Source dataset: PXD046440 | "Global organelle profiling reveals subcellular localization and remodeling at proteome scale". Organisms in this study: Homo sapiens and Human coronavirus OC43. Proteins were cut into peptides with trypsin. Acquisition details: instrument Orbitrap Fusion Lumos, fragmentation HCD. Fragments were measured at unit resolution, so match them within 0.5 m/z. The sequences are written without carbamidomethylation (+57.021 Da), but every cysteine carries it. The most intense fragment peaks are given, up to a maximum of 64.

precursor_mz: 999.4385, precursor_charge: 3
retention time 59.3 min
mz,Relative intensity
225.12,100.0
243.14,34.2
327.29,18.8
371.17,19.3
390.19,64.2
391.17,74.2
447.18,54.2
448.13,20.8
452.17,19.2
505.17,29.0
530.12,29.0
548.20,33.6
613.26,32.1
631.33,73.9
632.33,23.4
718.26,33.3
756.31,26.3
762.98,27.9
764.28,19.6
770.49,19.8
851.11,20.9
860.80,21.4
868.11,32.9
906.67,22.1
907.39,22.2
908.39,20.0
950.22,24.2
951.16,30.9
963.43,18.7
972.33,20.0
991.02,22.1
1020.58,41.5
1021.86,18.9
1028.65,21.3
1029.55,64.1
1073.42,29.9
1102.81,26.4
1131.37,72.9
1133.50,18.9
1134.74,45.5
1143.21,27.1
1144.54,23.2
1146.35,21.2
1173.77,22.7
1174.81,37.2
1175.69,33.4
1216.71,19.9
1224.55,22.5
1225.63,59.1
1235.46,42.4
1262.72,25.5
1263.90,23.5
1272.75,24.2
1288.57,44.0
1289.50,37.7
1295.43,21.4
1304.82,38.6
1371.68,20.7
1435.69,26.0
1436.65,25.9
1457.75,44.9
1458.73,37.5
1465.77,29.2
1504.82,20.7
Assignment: [Acetyl]-SLFGTTSGFGTSGTSMFGSATTDNHNPM[Oxidation]K
Match probability: 99%
Formula: C126H190N34O47S2; Error: -0.9 ppm; Matched intensity: 47%; Cleavages seen: 17 of 28; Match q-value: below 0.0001; Species: Homo sapiens; Neutral mass: 2995.294 Da; Order not fixed by the main ion series: S1-L2, F9-T11, G13-M16, G18-S19, T22-D23, N24-H25, P27-K29
Ions assigned:
ion	m/z
y3	391.17
y4	505.17
y6	756.31
y8	972.33
y9	1073.42
y10	1144.54
y12	1288.57
y13	1435.69
y17++	906.67
y18++	950.22
y21++	1102.81
y22++	1131.37
y23++	1174.81
b2	243.14
b3	390.19
b4	447.18
b5	548.20
b2-H2O	225.12
b6-H2O	631.33
b13-H2O	1224.55
b7-H2O or y13++	718.26
b4 M+1	448.13
b6-H2O M+1	632.33
y12 M+1	1289.50
y13 M+1	1436.65